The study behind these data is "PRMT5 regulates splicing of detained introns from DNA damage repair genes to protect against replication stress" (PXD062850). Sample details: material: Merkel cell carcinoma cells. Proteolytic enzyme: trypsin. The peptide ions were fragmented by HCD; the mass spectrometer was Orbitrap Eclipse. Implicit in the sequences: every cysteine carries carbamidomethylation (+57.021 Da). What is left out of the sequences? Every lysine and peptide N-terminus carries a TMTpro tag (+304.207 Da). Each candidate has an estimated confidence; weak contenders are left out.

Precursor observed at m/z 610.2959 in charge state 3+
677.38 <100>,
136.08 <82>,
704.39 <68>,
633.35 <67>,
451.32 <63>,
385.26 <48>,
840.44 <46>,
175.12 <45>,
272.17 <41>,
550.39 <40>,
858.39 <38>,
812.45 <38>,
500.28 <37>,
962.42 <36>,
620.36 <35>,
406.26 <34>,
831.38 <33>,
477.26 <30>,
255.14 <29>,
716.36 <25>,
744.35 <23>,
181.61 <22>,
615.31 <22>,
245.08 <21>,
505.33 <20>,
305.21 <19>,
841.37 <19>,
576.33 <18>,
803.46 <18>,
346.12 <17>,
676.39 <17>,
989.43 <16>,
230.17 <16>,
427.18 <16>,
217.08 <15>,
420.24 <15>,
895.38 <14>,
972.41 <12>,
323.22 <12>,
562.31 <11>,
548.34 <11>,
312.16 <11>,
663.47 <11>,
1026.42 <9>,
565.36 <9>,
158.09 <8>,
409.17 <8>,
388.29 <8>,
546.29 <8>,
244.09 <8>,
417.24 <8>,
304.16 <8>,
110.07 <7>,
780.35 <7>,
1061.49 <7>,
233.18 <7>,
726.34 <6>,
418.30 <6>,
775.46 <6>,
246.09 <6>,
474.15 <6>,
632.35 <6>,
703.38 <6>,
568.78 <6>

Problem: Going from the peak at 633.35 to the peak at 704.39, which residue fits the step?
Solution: Gap: 71.04 | Match: alanine (A) | Residue mass: 71.04

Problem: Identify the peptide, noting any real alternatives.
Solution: DGVGAVMDSM(ox)ELER, secure

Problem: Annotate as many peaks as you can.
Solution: {"y1-NH3": 158.09, "y1": 175.12, "y2": 304.16, "tag ion": 305.21, "y3": 417.24, "b1": 420.24, "b2": 477.26, "y4": 546.29, "a3": 548.34, "b3": 576.33, "b4": 633.35, "a5": 676.39, "b5": 704.39, "y6-CH4SO": 716.36, "a6": 775.46, "y6": 780.35, "b6": 803.46, "y7-CH4SO": 831.38, "y7": 895.38, "y8-CH4SO": 962.42, "y8": 1026.42, "y9-CH4SO": 1061.49}
Apparently also in the isolation window: TVDGYMNEDDLPR/3 at m/z 610.30, with y2 272.17, y3 385.26, y4 500.28, b2 505.33, y5 615.31, b3 620.36, b4 677.38, y6 744.35, b5 840.44, y7 858.39, y8 989.43